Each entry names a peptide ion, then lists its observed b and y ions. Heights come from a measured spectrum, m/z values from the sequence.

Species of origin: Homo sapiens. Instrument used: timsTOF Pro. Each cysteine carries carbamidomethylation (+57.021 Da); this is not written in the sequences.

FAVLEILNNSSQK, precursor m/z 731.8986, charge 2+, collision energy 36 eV
(219.1128,525) "b2"
(318.1812,855) "b3"
(362.2034,318) "y3"
(431.2653,473) "b4"
(560.3079,999) "b5"
(563.2784,445) "y5"
(673.3920,693) "b6"
(677.3213,774) "y6"
(790.4053,387) "y7"
(903.4894,583) "y8"
(1032.5320,710) "y9"
(1145.6161,508) "y10"
(1244.6844,231) "y11"

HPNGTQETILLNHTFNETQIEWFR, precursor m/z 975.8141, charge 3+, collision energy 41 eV
(235.1190,443) "b2"
(489.7356,724) "b9^2+"
(508.2667,586) "y3"
(602.8196,634) "b11^2+"
(635.2896,329) "b6"
(637.3093,544) "y4"
(685.3304,999) "y10^2+"
(728.3706,185) "b13^2+"
(735.8542,801) "y11^2+"
(778.8944,574) "b14^2+"
(973.9714,508) "b17^2+"
(978.4639,299) "b9"
(1146.0764,586) "y18^2+"
(1210.1057,520) "y19^2+"
(1222.5851,269) "y9"
(1302.6276,347) "b22^2+"
(1346.1617,646) "y22^2+"

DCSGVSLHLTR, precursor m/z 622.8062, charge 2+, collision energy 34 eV
(276.0649,999) "b2"
(276.1666,494) "y2"
(389.2507,805) "y3"
(519.1868,439) "b5"
(526.3096,555) "y4"
(639.3937,361) "y5"
(726.4257,572) "y6"
(825.4941,527) "y7"
(856.3618,511) "b8"
(882.5156,278) "y8"
(969.5476,777) "y9"
(1129.5782,283) "y10"

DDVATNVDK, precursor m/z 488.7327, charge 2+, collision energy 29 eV
(262.1397,336) "y2"
(401.1667,758) "b4"
(475.2511,836) "y4"
(502.2144,870) "b5"
(647.3359,603) "y6"
(746.4043,999) "y7"
(861.4312,801) "y8"

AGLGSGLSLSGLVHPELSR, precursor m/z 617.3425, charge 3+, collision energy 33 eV
(242.1499,34) "b3"
(262.1510,332) "y2"
(299.1714,97) "b4"
(369.6983,275) "y6^2+"
(375.2350,144) "y3"
(386.2034,210) "b5"
(419.2325,188) "y7^2+"
(443.2249,283) "b6"
(475.7745,159) "y8^2+"
(504.2776,117) "y4"
(504.2853,282) "y9^2+"
(547.8013,131) "y10^2+"
(556.3090,127) "b7"
(601.3304,999) "y5"
(604.3433,169) "y11^2+"
(625.3486,193) "b14^2+"
(643.3409,159) "b8"
(647.8593,789) "y12^2+"
(704.4014,220) "y13^2+"
(732.9121,313) "y14^2+"
(738.3893,888) "y6"
(738.3963,164) "b16^2+"
(756.4250,82) "b9"
(776.4281,253) "y15^2+"
(804.9388,595) "y16^2+"
(837.4577,784) "y7"
(838.4543,494) "b18^2+"
(861.4809,156) "y17^2+"
(900.4785,215) "b11"
(950.5418,84) "y8"
(1007.5632,221) "y9"
(1013.5626,149) "b12"
(1094.5953,307) "y10"
(1207.6793,223) "y11"
(1294.7114,144) "y12"
(1407.7954,59) "y13"
(1464.8169,121) "y14"

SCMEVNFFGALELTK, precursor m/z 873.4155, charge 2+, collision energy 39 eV
(379.1104,63) "b3"
(490.2871,697) "y4"
(607.2214,443) "b5"
(674.4083,626) "y6"
(721.2643,218) "b6"
(731.4298,450) "y7"
(878.4982,718) "y8"
(1025.5667,999) "y9"
(1072.4226,338) "b9"
(1139.6095,331) "y10"
(1238.6780,464) "y11"
(1367.7206,605) "y12"

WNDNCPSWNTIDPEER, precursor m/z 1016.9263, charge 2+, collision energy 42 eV
(530.2569,620) "y4"
(645.2839,936) "y5"
(690.2300,894) "b5"
(758.3679,999) "y6"
(973.4585,725) "y8"
(1343.6227,768) "y11"

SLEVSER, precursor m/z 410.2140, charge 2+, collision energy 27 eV
(304.1616,700) "y2"
(391.1936,372) "y3"
(490.2620,383) "y4"
(619.3046,999) "y5"
(732.3887,193) "y6"

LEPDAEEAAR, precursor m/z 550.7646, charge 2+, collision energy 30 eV
(446.2358,371) "y4"
(575.2784,309) "y5"
(646.3155,999) "y6"
(761.3424,551) "y7"
(858.3952,278) "y8"
(926.4102,438) "b9"
(987.4378,433) "y9"

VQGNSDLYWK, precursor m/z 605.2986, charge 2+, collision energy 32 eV
(333.1921,745) "y2"
(399.1987,531) "b4"
(496.2554,650) "y3"
(609.3395,563) "y4"
(724.3665,634) "y5"
(811.3985,523) "y6"
(925.4414,190) "y7"
(982.4629,999) "y8"
(1110.5215,151) "y9"

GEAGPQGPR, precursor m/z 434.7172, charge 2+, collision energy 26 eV
(258.1085,23) "b3"
(272.1717,41) "y2"
(315.1299,37) "b4"
(329.1932,37) "y3"
(412.1827,55) "b5"
(457.2518,296) "y4"
(554.3045,847) "y5"
(597.2627,40) "b7"
(611.3260,620) "y6"
(682.3631,999) "y7"
(694.3155,43) "b8"
(811.4057,51) "y8"